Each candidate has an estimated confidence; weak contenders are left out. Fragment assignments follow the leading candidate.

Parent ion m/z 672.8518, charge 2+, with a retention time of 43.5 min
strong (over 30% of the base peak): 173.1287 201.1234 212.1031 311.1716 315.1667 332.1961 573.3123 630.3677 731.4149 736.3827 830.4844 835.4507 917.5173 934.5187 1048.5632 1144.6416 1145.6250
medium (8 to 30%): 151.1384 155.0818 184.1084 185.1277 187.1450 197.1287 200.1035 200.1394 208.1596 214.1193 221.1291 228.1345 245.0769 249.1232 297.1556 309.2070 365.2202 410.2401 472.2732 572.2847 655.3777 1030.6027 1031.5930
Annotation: 151.1384 is y1, 208.1596 is y2, 309.2070 is y3, 472.2732 is y4, 736.3827 is y6, 835.4507 is y7, 934.5187 is y8, 1048.5632 is y9, 1145.6250 is y10, 200.1035 is b3, 297.1556 is b4, 311.1716 is internal-PNV, 410.2401 is internal-PNVV
Top candidate: GAAPNVVYTYTGK[Label:2H(4)]
Match probability: 0.90
Modifications: a SILAC label on K13
Molecular formula: C61H89[2H]4N15O19
Cleavages seen: 9 of 12
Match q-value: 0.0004
Neutral mass: 1343.689 Da

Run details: In terms of species, the sample is from Homo sapiens. Conditions of this sample: strain: HAP1; material: cells; dose: 5 µM; time: 4 hours; extract: diGly (ubiquitin remnant) peptide enrichment. Digestion protease: trypsin. Note that the data were acquired on Q Exactive Plus with HCD fragmentation.